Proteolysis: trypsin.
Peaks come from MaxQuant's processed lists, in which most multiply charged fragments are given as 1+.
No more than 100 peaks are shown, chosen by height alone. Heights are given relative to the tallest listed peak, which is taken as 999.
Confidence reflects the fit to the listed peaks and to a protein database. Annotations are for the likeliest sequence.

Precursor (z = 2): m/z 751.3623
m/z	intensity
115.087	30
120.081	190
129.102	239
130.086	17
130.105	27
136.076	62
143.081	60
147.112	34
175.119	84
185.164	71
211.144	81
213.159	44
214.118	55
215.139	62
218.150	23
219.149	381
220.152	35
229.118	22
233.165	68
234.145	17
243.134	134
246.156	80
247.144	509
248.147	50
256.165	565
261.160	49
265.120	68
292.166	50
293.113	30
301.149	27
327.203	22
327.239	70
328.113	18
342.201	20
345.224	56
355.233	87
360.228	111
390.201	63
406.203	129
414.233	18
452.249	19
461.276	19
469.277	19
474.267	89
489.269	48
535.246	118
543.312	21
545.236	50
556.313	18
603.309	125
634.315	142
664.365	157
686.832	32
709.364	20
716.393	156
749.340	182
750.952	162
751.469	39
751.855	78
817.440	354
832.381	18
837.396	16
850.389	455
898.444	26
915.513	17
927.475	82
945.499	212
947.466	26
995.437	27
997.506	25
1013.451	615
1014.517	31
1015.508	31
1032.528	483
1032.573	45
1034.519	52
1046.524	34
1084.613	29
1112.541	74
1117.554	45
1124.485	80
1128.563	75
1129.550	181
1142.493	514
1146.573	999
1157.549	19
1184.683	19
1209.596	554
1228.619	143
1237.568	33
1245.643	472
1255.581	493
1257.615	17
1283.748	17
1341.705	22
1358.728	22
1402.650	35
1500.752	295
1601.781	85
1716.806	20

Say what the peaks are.
y1 +R 175.119 | y4 +GSS 406.203 | y5 +E 535.246 | y6 +V 634.315 | y7 +D 749.340 | y8 +T 850.389 | y9 +Y 1013.451 | y10 +E 1142.493 | y11 +L 1255.581 | y12 +F 1402.650 | b2 +VF 247.144 | b3 +L 360.228 | b4 +E 489.269 | y8-H2O 832.381 | y9-H2O 995.437 | y10-H2O 1124.485 | y11-H2O 1237.568 | a2 219.149 | a4 461.276 | int. FLE 390.201 | imm F 120.081 | imm Y 136.076 | a2+i 220.152 | b2+i 248.147

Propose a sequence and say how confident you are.
VFLEYTDVEGSSR
Confidence in the match: 0.99

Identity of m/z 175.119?
Ion: y1. m/z: 175.119. Corresponds to the last residue (R), charge 1+.